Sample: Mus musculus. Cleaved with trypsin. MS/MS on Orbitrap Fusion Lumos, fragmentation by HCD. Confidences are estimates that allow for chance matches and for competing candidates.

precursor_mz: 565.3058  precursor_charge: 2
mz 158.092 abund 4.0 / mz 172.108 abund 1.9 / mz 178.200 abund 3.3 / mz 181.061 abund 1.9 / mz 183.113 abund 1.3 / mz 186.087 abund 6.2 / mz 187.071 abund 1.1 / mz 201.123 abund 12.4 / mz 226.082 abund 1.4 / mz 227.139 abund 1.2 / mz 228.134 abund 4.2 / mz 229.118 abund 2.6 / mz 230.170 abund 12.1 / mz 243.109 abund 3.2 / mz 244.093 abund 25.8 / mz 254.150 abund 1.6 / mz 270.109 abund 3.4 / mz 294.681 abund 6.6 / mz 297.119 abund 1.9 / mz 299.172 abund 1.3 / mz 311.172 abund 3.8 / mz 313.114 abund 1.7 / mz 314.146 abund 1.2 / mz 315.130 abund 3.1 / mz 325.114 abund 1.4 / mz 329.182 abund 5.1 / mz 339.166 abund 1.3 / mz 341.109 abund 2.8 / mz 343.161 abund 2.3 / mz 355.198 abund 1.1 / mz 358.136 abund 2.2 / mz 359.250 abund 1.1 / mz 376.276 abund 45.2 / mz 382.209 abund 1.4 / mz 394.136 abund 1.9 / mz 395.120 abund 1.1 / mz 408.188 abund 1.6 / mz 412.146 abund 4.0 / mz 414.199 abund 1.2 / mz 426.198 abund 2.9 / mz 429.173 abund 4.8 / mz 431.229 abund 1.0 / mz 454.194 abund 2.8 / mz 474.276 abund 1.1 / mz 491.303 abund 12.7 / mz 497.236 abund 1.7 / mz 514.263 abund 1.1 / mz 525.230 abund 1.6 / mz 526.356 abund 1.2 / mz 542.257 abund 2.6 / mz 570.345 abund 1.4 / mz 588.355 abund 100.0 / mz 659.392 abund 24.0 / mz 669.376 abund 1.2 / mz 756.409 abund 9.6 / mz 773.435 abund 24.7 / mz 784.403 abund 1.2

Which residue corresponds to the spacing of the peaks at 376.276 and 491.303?
For a gap of 115.027, the match is aspartate (D), with residue mass 115.027.

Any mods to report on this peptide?
Yes. To report: a TMT 6/10/11-plex tag on K9.

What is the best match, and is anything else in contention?
GADINAPDK[+229.1629] (prob. 99%)

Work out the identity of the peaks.
158.09 internal NA-CO, 186.09 internal NA, 187.07 internal AD, 201.12 internal DI-CO, 226.08 b3-H2O, 228.13 internal IN, 229.12 internal DI, 230.17 cleaved tag, 244.09 b3, 299.17 internal INA, 339.17 b4-H2O, 343.16 internal DIN, 359.25 y1-NH3, 376.28 y1, 414.20 internal ADIN, 454.19 b5-NH3, 474.28 y2-NH3, 491.30 y2, 514.26 a6, 525.23 b6-NH3, 542.26 b6, 570.35 y3-H2O, 588.36 y3, 659.39 y4, 756.41 y5-NH3, 773.44 y5

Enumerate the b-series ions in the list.
b3 and b6.